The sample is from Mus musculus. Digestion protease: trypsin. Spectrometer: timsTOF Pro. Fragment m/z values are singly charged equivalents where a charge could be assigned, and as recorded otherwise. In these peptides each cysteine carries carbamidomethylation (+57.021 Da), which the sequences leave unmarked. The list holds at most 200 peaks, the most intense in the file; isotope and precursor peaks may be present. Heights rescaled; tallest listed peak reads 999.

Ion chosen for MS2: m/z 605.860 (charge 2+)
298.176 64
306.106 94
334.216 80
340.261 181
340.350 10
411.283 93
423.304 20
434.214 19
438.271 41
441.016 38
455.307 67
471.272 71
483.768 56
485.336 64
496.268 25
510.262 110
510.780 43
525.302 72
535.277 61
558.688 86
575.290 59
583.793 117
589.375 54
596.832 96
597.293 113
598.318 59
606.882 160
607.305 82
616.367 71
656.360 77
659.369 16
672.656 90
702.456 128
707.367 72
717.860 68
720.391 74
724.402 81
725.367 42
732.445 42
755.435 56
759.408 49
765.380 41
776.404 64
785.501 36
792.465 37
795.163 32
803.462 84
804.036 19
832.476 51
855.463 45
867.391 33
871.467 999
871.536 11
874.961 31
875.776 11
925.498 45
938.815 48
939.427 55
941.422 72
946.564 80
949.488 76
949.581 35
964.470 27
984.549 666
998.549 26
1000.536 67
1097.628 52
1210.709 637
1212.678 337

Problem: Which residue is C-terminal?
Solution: Residue: arginine (R).

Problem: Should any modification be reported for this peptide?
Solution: Yes, specifically hydroxyisobutyrylation on K5.

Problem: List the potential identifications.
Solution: LLLFK(hib)TFSR
Certainty: fairly confident
Next best: none close

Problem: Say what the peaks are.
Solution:
mz,ion
510.262,y4
724.402,y5
871.467,y6
984.549,y7
1097.628,y8
340.261,b3
949.581,b7
707.367,y5-NH3
483.768,y7-H2O^2+

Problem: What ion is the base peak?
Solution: The identity of the m/z 871.467 peak is y6: the last 6 residues (FKTFSR), charge 1+.

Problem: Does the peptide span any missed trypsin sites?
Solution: No missed cleavages.